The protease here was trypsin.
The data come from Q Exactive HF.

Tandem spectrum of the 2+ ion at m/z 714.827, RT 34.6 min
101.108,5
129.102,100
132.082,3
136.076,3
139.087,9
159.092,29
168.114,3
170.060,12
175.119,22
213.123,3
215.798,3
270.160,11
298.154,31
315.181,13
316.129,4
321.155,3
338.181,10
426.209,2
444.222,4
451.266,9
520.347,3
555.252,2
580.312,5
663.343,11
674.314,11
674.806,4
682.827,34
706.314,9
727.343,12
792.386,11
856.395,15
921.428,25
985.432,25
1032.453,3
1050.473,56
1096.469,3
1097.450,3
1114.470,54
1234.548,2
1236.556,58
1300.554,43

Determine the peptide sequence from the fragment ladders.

The neutral mass is 1427.639 Da for the 2+ precursor at m/z 714.827.

The y ions, taken from the C-terminus, build up from water plus a proton (19.018):
y1 175.119: +156.101 = R
y2 338.181: +163.062 = Y
y3 451.266: +113.085 = L/I
y4 580.312: +129.046 = E
y5 727.343: +147.031 = M(+15.99)
y6 856.395: +129.052 = E
y7 985.432: +129.037 = E
y8 1114.470: +129.038 = maybe E
y9 1300.554: +186.084 = W
What remains between the final y ion and the whole peptide (MH+)? 128.09 = K

b series (read from the N-terminus; start 1.007, a proton):
b2 315.181: +314.174 = a gap that could be K + W
b3 444.222: +129.041 = maybe E

Together the steps give KW<129.041>EEM[Oxidation]ELYR, with each open stretch written as its mass. Leu and Ile weigh the same, so both are written L.

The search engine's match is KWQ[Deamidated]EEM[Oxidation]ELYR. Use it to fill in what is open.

129.041 Da is Q[Deamidated], whose residues add up to 129.043.
The whole peptide comes to 1427.639 Da, against 1427.639 measured.

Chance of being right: 99%
Peak labels:
a1 101.108
imm. Y 136.076
imm. W 159.092
y1 175.119
b2-NH3 298.154
b2 315.181
int WQ[Deamidated] 316.129
y2-NH3 321.155
y2 338.181
b3-H2O 426.209
b3 444.222
y3 451.266
b4-H2O 555.252
y4 580.312
y5-CH4SO 663.343
p-CH4SO^2 682.827
p-NH3^2 706.314
y5 727.343
y6-CH4SO 792.386
y6 856.395
y7-CH4SO 921.428
y7 985.432
y8-CH4SO 1050.473
y8-H2O 1096.469
y8-NH3 1097.450
y8 1114.470
y9-CH4SO 1236.556
y9 1300.554